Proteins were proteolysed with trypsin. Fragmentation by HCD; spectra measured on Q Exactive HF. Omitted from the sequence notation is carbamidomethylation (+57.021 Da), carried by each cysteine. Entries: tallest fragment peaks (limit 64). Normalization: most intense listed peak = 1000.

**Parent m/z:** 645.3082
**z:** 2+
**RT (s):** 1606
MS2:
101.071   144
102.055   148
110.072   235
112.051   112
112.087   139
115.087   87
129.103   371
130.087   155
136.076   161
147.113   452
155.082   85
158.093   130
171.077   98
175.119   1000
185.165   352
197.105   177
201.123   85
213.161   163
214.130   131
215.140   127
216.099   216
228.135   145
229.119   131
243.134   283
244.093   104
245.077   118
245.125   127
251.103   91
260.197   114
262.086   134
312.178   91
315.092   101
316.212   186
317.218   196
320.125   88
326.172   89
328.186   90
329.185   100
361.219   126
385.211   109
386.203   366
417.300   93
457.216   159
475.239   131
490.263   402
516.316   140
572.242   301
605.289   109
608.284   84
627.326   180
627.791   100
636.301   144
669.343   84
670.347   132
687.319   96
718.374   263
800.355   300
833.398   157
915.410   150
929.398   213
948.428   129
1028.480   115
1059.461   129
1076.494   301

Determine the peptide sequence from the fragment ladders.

Precursor m/z 645.3082, charge 2+, neutral mass 1288.602 Da.

Reading from the C-terminal end, the y series starts at water plus a proton (19.018):
y1 175.119: +156.101 = R
y3 361.219: +186.100 = a gap that may be S + V (this step gives no order)
y4 490.263: +129.044 = E
y5 605.289: +115.026 = D
y6 718.374: +113.085 = L/I
y7 833.398: +115.024 = D
y8 948.428: +115.030 = D
y9 1076.494: +128.066 = Q
How far from the last y ion to MH+? 213.12 = a gap that may be G + R, or N + V (this step gives no order)

b series, read from the N-terminus, starting from a proton (1.007):
b2 214.130: +213.123 = a gap that may be G + R, or N + V (this step gives no order)
b4 457.216: +243.086 = a gap that may be D + Q, or E + N, or G + W (this step gives no order)
b5 572.242: +115.026 = D
b7 800.355: +228.113 = a gap that may be D + L/I, or E + V, or M + P (this step gives no order)
b8 929.398: +129.043 = E
Last b ion to MH+ minus water: 342.20 = a stretch of undetermined residues

Result: <213.123>QDDLDE<186.100>R, incomplete where a mass is shown. L stands for leucine or isoleucine, which have the same mass.

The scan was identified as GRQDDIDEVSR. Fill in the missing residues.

The gap of 213.123 is GR, calculated 213.123.
The gap of 186.100 is VS, calculated 186.100.
Peptide mass: 1288.601 Da (calculated).

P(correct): 99%
Peak identities: 175.119 -> y1+, 361.219 -> y3+, 490.263 -> y4+, 605.289 -> y5+, 718.374 -> y6+, 833.398 -> y7+, 948.428 -> y8+, 1076.494 -> y9+, 214.130 -> b2+, 457.216 -> b4+, 572.242 -> b5+, 800.355 -> b7+, 929.398 -> b8+, 158.093 -> y1-NH3+, 245.125 -> y2-NH3+, 1059.461 -> y9-NH3+, 608.284 -> y10-NH3++, 197.105 -> b2-NH3+, 636.301 -> parent-H2O++, 101.071 -> immonium Q, 102.055 -> immonium E, 112.087 -> immonium R-NH3